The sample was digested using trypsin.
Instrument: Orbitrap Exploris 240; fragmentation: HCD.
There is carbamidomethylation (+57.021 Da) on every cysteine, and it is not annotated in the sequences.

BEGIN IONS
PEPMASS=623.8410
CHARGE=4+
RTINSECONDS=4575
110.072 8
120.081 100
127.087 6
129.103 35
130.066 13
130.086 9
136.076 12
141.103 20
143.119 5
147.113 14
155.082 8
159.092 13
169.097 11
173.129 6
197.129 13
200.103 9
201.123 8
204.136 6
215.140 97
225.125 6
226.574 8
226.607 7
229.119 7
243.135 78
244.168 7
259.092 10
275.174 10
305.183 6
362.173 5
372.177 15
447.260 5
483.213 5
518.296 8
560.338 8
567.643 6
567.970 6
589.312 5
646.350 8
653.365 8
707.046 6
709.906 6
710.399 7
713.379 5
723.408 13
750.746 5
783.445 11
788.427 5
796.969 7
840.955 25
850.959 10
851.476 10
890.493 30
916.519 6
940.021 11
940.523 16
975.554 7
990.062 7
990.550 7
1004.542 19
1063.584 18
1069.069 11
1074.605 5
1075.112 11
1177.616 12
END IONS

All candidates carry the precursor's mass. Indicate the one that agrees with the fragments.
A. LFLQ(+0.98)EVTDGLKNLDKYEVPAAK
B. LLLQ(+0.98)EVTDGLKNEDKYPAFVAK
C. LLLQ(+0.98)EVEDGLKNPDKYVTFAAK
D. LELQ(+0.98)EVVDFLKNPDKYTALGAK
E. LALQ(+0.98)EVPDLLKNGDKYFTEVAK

Option D. Matched b and y ions: 2 for A, 1 for B, 1 for C, 18 for D and 2 for E.

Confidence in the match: probable, 85%
Next best: LELQEVVDFLKNPDKYTALGAK as its M+1 isotope - outside chance, 10%
Labelled peaks for the leading candidate:
imm. F: 120.08
y1-H2O: 129.10
y1-NH3: 130.09
imm. Y: 136.08
y1: 147.11
y2-NH3: 201.12
a2: 215.14
b2-H2O: 225.13
int EV: 229.12
b2: 243.14
int Q(+0.98)E: 259.09
y3: 275.17
int VDF: 362.17
int ELQ(+0.98): 372.18
y6: 560.34
y11++: 589.31
y12++: 653.37
y13++: 709.91
b6: 713.38
y7: 723.41
y20+++: 750.75
y14++: 783.45
y15++: 840.96
y16++: 890.49
y17++: 940.02
y17++ isotope: 940.52
y18++: 1004.54
y10: 1063.58
y19++: 1069.07
y11: 1177.62